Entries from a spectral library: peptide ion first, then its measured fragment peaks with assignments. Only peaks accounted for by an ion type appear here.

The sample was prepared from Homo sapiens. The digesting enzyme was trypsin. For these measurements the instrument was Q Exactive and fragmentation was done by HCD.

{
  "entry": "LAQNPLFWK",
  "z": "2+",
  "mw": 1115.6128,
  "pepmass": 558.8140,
  "mz_values": [84.04, 84.08, 86.10, 87.06, 101.07, 120.08, 129.10, 130.09, 147.11, 157.13, 159.09, 183.15, 185.13, 200.10, 211.14, 212.10, 243.11, 306.16, 316.16, 325.19, 333.19, 334.15, 345.70, 358.21, 480.26, 690.40],
  "intensity_values": [21, 15, 100, 3, 22, 56, 12, 9, 16, 24, 9, 6, 11, 6, 11, 4, 4, 4, 3, 6, 11, 5, 3, 7, 11, 8],
  "ion": ["immonium Q-NH3", "immonium K-NH3", "immonium L/I", "immonium N", "immonium Q", "immonium F", "y1-H2O", "y1-NH3", "y1", "a2", "immonium W", "int. PL-CO", "b2", "int. AQ", "int. PL", "int. NP", "int. QN", "int. FW-CO", "y2-NH3", "int. NPL", "y2", "int. FW", "y5^2+", "int. PLF", "y3", "y5"]
}
Assignment confidence: 99%

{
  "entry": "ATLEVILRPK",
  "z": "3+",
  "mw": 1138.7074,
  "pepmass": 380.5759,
  "mz_values": [84.05, 84.08, 86.10, 102.06, 112.09, 129.10, 130.09, 145.10, 147.11, 173.09, 244.17, 383.28, 400.27, 513.35, 626.43, 725.50, 854.54],
  "intensity_values": [9, 24, 100, 6, 5, 16, 12, 10, 16, 6, 4, 3, 4, 11, 11, 7, 4],
  "ion": ["immonium E-H2O", "immonium K-NH3", "immonium L/I", "immonium E", "immonium R-NH3", "y1-H2O", "y1-NH3", "a2", "y1", "b2", "y2", "int. ILR", "y3", "y4", "y5", "y6", "y7"]
}
Assignment confidence: 99%

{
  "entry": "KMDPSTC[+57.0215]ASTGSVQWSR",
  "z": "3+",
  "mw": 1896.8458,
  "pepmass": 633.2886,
  "mz_values": [133.04, 158.09, 159.09, 175.12, 262.15, 357.16, 375.17, 448.23, 541.24, 559.25, 576.30, 819.41, 920.46, 1007.50],
  "intensity_values": [20, 31, 44, 100, 24, 31, 30, 24, 24, 28, 72, 84, 40, 32],
  "ion": ["immonium C(cam)", "y1-NH3", "immonium W", "y1", "y2", "b3-H2O", "b3", "y3", "b5-H2O", "b5", "y4", "y7", "y8", "y9"]
}
Assignment confidence: 99%